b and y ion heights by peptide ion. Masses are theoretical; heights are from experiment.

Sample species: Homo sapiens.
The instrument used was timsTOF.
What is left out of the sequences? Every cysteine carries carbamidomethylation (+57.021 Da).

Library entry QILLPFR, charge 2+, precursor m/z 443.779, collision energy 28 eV
[242.150, 18][b(2)] [322.187, 10][y(2)] [419.240, 74][y(3)] [532.324, 68][y(4)] [645.408, 100][y(5)]
[758.492, 41][y(6)]

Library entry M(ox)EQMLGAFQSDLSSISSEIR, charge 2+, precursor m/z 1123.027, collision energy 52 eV
[504.278, 100][y(4)] [536.184, 38][b(4)] [591.310, 38][y(5)] [649.268, 7][b(5)] [704.394, 45][y(6)]
[777.327, 17][b(7)] [791.426, 47][y(7)] [878.458, 17][y(8)] [924.395, 93][b(8)] [991.542, 25][y(9)]
[1321.659, 21][y(12)] [1468.728, 18][y(13)] [1596.786, 36][y(15)]

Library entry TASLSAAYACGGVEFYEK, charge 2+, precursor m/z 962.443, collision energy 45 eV
[439.219, 64][y(3)] [460.240, 100][b(5)] [531.277, 52][b(6)] [586.287, 27][y(4)] [602.314, 62][b(7)]
[715.330, 79][y(5)] [765.378, 9][b(8)] [814.398, 76][y(6)] [871.420, 87][y(7)] [928.441, 39][y(8)]
[1088.472, 32][y(9)] [1159.509, 43][y(10)] [1322.572, 24][y(11)] [1393.609, 34][y(12)]

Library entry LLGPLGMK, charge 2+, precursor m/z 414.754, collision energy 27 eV
[278.153, 16][y(2)] [335.175, 35][y(3)] [381.250, 44][b(4)] [448.259, 23][y(4)] [545.312, 27][y(5)]
[602.333, 100][y(6)] [715.417, 73][y(7)]

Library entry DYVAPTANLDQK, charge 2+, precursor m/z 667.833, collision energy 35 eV
[275.171, 7][y(2)] [279.098, 38][b(2)] [378.166, 36][b(3)] [390.198, 4][y(3)] [449.203, 5][b(4)]
[503.282, 9][y(4)] [617.325, 14][y(5)] [647.304, 3][b(6)] [688.362, 10][y(6)] [718.341, 3][b(7)]
[789.410, 22][y(7)] [886.463, 100][y(8)] [957.500, 22][y(9)] [1056.568, 7][y(10)]

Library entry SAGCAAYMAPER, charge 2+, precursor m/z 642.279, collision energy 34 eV
[376.129, 36][b(4)] [401.214, 49][y(3)] [447.166, 31][b(5)] [472.251, 18][y(4)] [518.203, 26][b(6)]
[603.292, 11][y(5)] [681.266, 40][b(7)] [766.355, 100][y(6)] [812.307, 22][b(8)] [837.392, 46][y(7)]
[883.344, 12][b(9)] [908.429, 28][y(8)]

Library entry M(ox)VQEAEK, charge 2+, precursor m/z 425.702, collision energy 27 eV
[276.155, 36][y(2)] [347.193, 100][y(3)] [375.170, 34][b(3)] [476.235, 29][y(4)] [504.212, 48][b(4)]
[604.294, 85][y(5)] [703.362, 53][y(6)]

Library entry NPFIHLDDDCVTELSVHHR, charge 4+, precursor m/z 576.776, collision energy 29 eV
[374.714, 64][y(6)^2+] [439.236, 56][y(7)^2+] [449.237, 35][y(3)] [489.759, 60][y(8)^2+] [534.243, 39][b(9)^2+]
[539.294, 65][y(9)^2+] [548.305, 71][y(4)] [619.309, 60][y(10)^2+] [635.337, 71][y(5)] [722.398, 17][b(6)]
[734.336, 35][y(12)^2+] [748.421, 17][y(6)] [791.849, 100][y(13)^2+] [848.391, 37][y(14)^2+] [877.464, 43][y(7)]
[916.921, 41][y(15)^2+] [978.512, 38][y(8)]

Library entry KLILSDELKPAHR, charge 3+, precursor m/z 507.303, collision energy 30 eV
[312.178, 31][y(2)] [355.270, 16][b(3)] [425.748, 16][y(7)^2+] [468.354, 32][b(4)] [480.268, 100][y(4)]
[483.262, 7][y(8)^2+] [526.778, 27][y(9)^2+] [555.386, 8][b(5)] [583.320, 49][y(10)^2+] [608.363, 28][y(5)]
[639.862, 31][y(11)^2+] [670.413, 6][b(6)] [696.404, 20][y(12)^2+] [721.447, 8][y(6)] [799.456, 29][b(7)]
[850.489, 11][y(7)] [912.540, 27][b(8)] [1052.548, 25][y(9)] [1165.632, 16][y(10)] [1278.716, 14][y(11)]

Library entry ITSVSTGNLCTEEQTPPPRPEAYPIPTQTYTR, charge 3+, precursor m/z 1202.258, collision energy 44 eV
[401.239, 50][b(4)] [540.278, 21][y(4)] [760.384, 71][b(8)] [866.437, 68][y(7)] [873.468, 65][b(9)]
[992.518, 77][y(17)^2+] [1043.042, 100][y(18)^2+] [1076.573, 59][y(9)] [1171.592, 10][y(20)^2+] [1183.568, 63][b(22)^2+]
[1236.114, 77][y(21)^2+] [1286.638, 64][y(22)^2+] [1508.727, 49][y(26)^2+] [1536.769, 10][y(13)]

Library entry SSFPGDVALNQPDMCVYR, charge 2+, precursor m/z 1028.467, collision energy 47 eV
[338.182, 61][y(2)] [690.309, 100][b(7)] [843.349, 42][y(6)] [874.430, 83][b(9)] [1068.460, 21][y(8)]
[1116.532, 10][b(11)] [1366.624, 32][y(11)]

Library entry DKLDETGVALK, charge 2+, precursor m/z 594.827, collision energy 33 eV
[244.129, 28][b(2)] [260.197, 8][y(2)] [331.234, 30][y(3)] [357.213, 39][b(3)] [430.302, 14][y(4)]
[472.240, 24][b(4)] [487.324, 40][y(5)] [588.372, 15][y(6)] [601.283, 13][b(5)] [702.330, 15][b(6)]
[717.414, 22][y(7)] [759.352, 21][b(7)] [832.441, 100][y(8)] [858.420, 5][b(8)] [929.457, 43][b(9)]
[945.525, 78][y(9)] [1042.542, 20][b(10)]